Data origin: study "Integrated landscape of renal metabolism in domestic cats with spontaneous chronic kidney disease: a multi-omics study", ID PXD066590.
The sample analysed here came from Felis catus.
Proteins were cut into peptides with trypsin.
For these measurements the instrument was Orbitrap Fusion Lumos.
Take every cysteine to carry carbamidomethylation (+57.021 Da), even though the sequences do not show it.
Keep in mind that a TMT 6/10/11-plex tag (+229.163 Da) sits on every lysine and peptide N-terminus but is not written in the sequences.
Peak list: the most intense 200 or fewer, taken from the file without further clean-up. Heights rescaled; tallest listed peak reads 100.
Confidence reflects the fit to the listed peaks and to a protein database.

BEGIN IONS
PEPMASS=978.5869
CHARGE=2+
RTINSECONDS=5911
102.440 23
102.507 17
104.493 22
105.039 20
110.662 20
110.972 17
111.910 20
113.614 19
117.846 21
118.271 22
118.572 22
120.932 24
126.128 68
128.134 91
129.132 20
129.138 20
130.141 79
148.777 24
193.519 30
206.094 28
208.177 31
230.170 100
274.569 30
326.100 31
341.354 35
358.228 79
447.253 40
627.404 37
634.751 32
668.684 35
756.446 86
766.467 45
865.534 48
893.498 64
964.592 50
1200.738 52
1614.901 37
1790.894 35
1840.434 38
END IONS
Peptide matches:
  QIGVEHVVVYINK (99%)
Modified residues: only the fixed ones
Molecular formula: C85[13C]8H152N20[15N]2O23
Theoretical neutral mass: 1955.1610 Da
Precursor mass error: -0.9 ppm
Backbone bonds with an ion: 7 of 12
Source protein: Elongation factor Tu (TUFM, A0ABI7Z494)
Organism: Felis catus
Measured neutral mass: 1955.159 Da
Order not shown by the fragments: I2-V4, Y10-K13
Peak assignments:
- y4, 766.47
- y5, 865.53
- y6, 964.59
- y8, 1200.74
- b1, 358.23
- b4, 627.40
- b5, 756.45
- b6, 893.50
- b6++, 447.25
- whole tag, 230.17
- reporter, 126.13
- reporter, 128.13
- reporter, 129.13
- reporter, 129.14
- reporter, 130.14